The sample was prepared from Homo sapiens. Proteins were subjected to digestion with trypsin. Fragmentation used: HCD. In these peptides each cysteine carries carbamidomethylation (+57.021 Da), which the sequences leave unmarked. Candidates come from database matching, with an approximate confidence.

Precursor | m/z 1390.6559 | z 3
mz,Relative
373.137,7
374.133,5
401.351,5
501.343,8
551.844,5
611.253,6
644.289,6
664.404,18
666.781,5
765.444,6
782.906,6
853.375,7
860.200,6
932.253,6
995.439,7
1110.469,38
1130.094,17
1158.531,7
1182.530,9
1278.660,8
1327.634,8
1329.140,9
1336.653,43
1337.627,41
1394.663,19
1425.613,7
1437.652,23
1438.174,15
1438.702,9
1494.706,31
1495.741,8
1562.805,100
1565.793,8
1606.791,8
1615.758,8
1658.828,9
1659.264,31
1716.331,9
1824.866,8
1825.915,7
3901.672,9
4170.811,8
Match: GYFNEELSEILSDPSDDTKGFFDPNTEENLTYLQLK as its M+1 isotope
Match confidence: 80%
Other contenders: GYFNEELSEILSDPSDDTKGFFDPNTEEN[Deamidated]LTYLQLK (prob. 5%)
From protein: Desmoplakin (DSP, P15924); Location: 2395-2430; Protein's organism: Homo sapiens
Ion assignments (best match): 1562.81 is y13 | 1336.65 is y23++ | 1437.65 is y25++ | 664.40 is y5 | 1182.53 is b10 | 1606.79 is y28-NH3++ | 1824.87 is y15 | 1327.63 is y23-H2O++ | 501.34 is y4 | 373.14 is int NEE | 853.38 is b7 | 765.44 is y6 | 644.29 is int PSDDTK | 611.25 is b5